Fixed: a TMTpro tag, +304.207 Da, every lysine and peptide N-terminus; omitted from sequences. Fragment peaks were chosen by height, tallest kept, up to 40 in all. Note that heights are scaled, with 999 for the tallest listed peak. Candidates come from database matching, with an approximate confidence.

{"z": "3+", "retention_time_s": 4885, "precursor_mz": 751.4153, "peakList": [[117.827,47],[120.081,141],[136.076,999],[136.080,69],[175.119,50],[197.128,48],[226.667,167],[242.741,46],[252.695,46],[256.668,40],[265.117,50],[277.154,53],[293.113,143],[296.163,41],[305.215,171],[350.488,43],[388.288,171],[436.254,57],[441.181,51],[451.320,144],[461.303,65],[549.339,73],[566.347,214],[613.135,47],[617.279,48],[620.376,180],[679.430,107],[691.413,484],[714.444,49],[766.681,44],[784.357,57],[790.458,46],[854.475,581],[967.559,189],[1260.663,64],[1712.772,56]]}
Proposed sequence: MLAAYLYEVSQLKD (0.99)
Mods: only the fixed ones; Monoisotopic mass: 2251.2419 Da; Precursor error: -7.9 ppm; Intensity explained: 69%; Backbone bonds with an ion: 8 of 13; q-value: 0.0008; Protein match: Cytosolic non-specific dipeptidase (CNDP2, Q96KP4); Position in protein: 462-475; Taxon: Homo sapiens; Stretches of unproven order: Y7-Q11, K13-D14
Identified fragments:
| m/z | ion |
|---|---|
| 136.076 | imm. Y |
| 265.117 | int. YE-28 |
| 277.154 | int. YL |
| 293.113 | int. YE |
| 305.215 | intact tag |
| 436.254 | b1 |
| 549.339 | b2 |
| 566.347 | y2 |
| 620.376 | b3 |
| 679.430 | y3 |
| 691.413 | b4 |
| 790.458 | y4-17 |
| 854.475 | b5 |
| 967.559 | b6 |

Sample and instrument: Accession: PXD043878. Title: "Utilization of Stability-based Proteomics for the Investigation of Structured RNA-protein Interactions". Organism: Homo sapiens. The sample: strain: LNCaP; material: nuclear lysate. Proteolysis: trypsin. Tandem mass spectra were obtained on Orbitrap Exploris 480 by means of HCD fragmentation.